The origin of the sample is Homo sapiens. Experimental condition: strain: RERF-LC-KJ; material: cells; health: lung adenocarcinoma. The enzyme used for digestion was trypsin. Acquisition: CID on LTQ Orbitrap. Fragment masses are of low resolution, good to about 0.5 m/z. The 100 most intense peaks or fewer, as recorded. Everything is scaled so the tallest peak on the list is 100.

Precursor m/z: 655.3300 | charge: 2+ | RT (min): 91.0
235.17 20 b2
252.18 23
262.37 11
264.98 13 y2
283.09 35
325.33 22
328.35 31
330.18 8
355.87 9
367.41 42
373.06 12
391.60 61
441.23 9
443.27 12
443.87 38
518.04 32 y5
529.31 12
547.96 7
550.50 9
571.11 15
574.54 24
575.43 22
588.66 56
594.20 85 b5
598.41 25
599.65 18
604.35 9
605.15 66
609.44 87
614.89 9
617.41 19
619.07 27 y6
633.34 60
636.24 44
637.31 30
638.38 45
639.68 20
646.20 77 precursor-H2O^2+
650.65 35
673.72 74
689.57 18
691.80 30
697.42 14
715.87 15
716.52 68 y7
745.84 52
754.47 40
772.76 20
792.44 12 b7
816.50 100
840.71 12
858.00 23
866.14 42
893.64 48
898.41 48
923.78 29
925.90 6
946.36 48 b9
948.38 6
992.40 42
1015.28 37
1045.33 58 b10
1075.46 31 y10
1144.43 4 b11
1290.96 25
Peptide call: SFPDFPTPGVVF
Certainty: 0.99
Chemical formula: C65H88N12O17
Matched intensity: 23%
Backbone bonds with an ion: 7 of 11
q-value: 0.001
Protein: Adenine phosphoribosyltransferase (APRT, P07741)
Position in protein: 15-26
Taxon: Homo sapiens
Cleavage: one end was not made by the enzyme
Order not fixed by the main ion series: S1-F2, P3-F5, P8-G9